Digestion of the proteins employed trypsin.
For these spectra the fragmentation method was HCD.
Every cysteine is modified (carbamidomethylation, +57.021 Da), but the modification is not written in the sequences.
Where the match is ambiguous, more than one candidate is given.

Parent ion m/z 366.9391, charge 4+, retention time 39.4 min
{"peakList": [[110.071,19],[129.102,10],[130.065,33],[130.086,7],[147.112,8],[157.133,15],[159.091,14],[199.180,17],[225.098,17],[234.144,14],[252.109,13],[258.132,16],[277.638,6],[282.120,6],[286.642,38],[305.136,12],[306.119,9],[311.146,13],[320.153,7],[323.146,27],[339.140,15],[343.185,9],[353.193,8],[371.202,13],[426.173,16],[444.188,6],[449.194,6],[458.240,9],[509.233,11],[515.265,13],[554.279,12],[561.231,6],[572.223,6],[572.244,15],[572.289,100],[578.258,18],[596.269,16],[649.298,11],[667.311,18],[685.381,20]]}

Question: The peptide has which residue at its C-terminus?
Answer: Lysine (K).

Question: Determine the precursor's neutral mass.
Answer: Taking the proton mass 1.00728 off the m/z and then multiplying by 4 gives 1463.727 Da.

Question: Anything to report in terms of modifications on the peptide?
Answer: Modifications to report: none.

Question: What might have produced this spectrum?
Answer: ANHWSAIIGGSHSK
Estimated confidence: very high

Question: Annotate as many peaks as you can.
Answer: 110.071 immonium H, 129.102 y1-H2O, 130.086 y1-NH3, 147.112 y1, 159.091 immonium W, 225.098 internal SH, 234.144 y2, 252.109 internal NH, 258.132 y5++, 277.638 y6-H2O++, 282.120 internal GSH, 286.642 y6++, 305.136 b3-H2O, 306.119 b3-NH3, 323.146 b3, 339.140 internal GGSH, 343.185 y7++, 353.193 y3-H2O, 371.202 y3, 458.240 y4, 509.233 b4, 515.265 y5, 554.279 y6-H2O, 572.289 y6, 578.258 b5-H2O, 596.269 b5

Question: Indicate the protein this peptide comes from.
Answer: Spondin-1 (SPON1, Q9HCB6), residues 228 to 241.